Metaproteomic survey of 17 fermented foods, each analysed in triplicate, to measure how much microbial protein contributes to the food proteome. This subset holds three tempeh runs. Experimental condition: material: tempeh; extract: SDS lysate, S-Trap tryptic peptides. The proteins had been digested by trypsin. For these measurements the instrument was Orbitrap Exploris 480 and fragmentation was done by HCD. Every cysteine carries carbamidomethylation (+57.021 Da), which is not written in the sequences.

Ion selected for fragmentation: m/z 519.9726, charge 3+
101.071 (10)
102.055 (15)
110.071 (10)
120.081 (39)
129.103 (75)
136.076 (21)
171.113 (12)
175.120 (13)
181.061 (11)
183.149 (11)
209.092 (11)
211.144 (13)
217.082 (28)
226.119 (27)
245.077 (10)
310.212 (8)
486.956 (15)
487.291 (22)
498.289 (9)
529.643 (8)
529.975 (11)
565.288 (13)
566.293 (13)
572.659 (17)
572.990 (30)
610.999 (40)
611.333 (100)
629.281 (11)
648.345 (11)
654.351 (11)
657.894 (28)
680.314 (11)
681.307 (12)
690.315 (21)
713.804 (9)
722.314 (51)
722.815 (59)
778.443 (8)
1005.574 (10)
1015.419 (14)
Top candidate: N[+0.9840]KPLVVQFQKLDK
Confidence: low, 50%
Competing matches: NKPLVVQFQKLDK isolated at M+1 (very low, 5%); none of these (low, 45%)
Deamidation and a 13C precursor both add about 1 Da.
Fragment annotation (best match): imm. Q (101.071), imm. F (120.081), y1-18 (129.103), b2-18 (226.119), y11^2 (657.894), y6 (778.443), y8 (1005.574)